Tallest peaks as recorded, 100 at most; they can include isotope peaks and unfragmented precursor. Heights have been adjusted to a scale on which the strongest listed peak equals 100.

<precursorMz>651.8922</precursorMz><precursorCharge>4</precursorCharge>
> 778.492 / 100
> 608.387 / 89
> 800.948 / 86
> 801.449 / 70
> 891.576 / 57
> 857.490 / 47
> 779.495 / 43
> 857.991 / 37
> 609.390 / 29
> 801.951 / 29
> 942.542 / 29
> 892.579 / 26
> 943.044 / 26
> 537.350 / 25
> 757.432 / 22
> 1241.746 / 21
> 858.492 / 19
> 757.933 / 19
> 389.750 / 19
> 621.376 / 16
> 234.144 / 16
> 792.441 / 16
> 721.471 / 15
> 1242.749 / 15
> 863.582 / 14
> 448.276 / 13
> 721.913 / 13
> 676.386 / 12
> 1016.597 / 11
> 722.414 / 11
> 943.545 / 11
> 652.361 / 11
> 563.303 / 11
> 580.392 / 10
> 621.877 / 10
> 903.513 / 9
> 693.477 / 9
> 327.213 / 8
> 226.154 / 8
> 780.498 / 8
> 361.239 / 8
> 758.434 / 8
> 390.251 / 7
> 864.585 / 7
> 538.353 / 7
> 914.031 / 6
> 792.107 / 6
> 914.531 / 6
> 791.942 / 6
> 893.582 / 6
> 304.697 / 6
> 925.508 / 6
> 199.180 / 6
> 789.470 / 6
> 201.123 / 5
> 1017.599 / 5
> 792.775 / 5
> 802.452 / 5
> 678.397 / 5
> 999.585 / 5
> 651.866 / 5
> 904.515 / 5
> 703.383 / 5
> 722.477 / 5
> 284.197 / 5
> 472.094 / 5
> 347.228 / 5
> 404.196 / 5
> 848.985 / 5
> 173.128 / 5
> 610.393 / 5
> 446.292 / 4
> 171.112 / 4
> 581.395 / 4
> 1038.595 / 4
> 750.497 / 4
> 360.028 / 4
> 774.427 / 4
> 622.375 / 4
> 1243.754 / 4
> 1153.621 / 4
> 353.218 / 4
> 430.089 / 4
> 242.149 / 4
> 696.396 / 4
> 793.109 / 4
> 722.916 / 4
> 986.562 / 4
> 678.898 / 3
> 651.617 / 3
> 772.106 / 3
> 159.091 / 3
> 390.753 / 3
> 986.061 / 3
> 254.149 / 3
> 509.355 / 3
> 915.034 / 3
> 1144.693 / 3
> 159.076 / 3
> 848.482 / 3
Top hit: RAVPLALGLISASNPKLNIIDTLSK [firm, 99%]
PTMs: none
Mass error: +0.9 ppm
Matched intensity: 92%
Bonds covered: 20 of 24
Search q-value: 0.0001
From protein: 26S proteasome non-ATPase regulatory subunit 2 (Rpn1, Q9VW54)
Protein positions: 699-723
Protein's organism: Drosophila melanogaster
Order not fixed by the main ion series: R1-V3, P4-L5, S24-K25
Fragment annotation: 778.492 b8, 608.387 b6, 800.948 y15^2+, 801.449 y15^2+ iso1, 891.576 b9, 857.490 y16^2+, 779.495 b8 iso1, 857.991 y16^2+ iso1, 609.390 b6 iso1, 801.951 y15^2+ iso2, 942.542 y18^2+, 892.579 b9 iso1, 943.044 y18^2+ iso1, 537.350 b5, 757.432 y14^2+, 1241.746 y11, 858.492 y16^2+ iso2, 757.933 y14^2+ iso1, 389.750 b8^2+, 621.376 y11^2+, 234.144 y2, 792.441 y15-NH3^2+, 721.471 b7, 1242.749 y11 iso1, 863.582 a9, 448.276 y4, 721.913 y13^2+, 676.386 y6, 1016.597 y9, 722.414 y13^2+ iso1, 943.545 y18^2+ iso2, 563.303 y5, 580.392 a6, 621.877 y11^2+ iso1, 903.513 y8, 693.477 a7, 327.213 b3, 226.154 int PK, 780.498 b8 iso2, 361.239 b7^2+, 758.434 y14^2+ iso2, 390.251 b8^2+ iso1, 864.585 a9 iso1, 538.353 b5 iso1, 914.031 y17^2+, 914.531 y17^2+ iso1, 791.942 y15-H2O^2+, 893.582 b9 iso2, 304.697 b6^2+, 789.470 y7, 201.123 int IS, 1017.599 y9 iso1, 802.452 y15^2+ iso3, 678.397 y12^2+, 904.515 y8 iso1, 722.477 b7 iso1, 284.197 int LGL, 347.228 y3, 848.985 y16-NH3^2+, 173.128 int IS-CO, 610.393 b6 iso2, 446.292 b9^2+, 171.112 int AV, 581.395 a6 iso1, 750.497 a8, 622.375 y11^2+ iso2, 1243.754 y11 iso2, 242.149 int ALG, 722.916 y13^2+ iso2, 678.898 y12^2+ iso1, 390.753 b8^2+ iso2, 509.355 a5, 915.034 y17^2+ iso2, 1144.693 y10, 159.076 int SA, 848.482 y16-H2O^2+

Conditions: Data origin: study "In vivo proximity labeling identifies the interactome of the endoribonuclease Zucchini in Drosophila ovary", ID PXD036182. The origin of the sample is Drosophila melanogaster. Digestion enzyme: trypsin. MS2 spectra: HCD, acquired on Orbitrap Eclipse.